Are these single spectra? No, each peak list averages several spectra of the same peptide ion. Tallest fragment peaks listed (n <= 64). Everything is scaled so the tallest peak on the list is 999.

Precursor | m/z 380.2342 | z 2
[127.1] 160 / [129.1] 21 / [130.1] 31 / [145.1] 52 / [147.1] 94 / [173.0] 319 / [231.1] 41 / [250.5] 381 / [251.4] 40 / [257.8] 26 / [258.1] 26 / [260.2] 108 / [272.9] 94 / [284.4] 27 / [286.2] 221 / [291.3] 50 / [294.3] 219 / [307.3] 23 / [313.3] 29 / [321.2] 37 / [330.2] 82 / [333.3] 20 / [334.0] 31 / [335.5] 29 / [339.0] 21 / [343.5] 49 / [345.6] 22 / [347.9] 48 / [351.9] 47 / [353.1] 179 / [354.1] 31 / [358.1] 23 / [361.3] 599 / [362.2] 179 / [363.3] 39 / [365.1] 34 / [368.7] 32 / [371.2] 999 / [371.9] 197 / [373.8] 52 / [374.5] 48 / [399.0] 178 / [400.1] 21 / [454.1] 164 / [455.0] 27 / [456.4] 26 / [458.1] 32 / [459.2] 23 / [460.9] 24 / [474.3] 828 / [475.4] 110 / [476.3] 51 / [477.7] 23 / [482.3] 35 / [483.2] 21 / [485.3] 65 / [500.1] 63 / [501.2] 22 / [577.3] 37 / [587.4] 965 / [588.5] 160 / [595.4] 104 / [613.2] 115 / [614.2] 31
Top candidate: GDILTLK (almost certain)
Mods: none; Calculated mass: 758.4538 Da
Annotated peaks: 129.1 y1-H2O, 130.1 y1-NH3, 145.1 a2, 147.1 y1, 173.0 b2, 258.1 a3, 260.2 y2, 286.2 b3, 294.3 y5²⁺, 361.3 y3, 362.2 y3 M+1, 371.2 parent-H2O²⁺, 399.0 b4, 400.1 b4 M+1, 474.3 y4, 475.4 y4 M+1, 482.3 b5-H2O, 587.4 y5, 588.5 y5 M+1, 595.4 b6-H2O, 613.2 b6, 614.2 b6 M+1

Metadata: The sample is from Homo sapiens. Method used for fragmentation: CID. Fragment masses are of low resolution, good to about 0.5 m/z.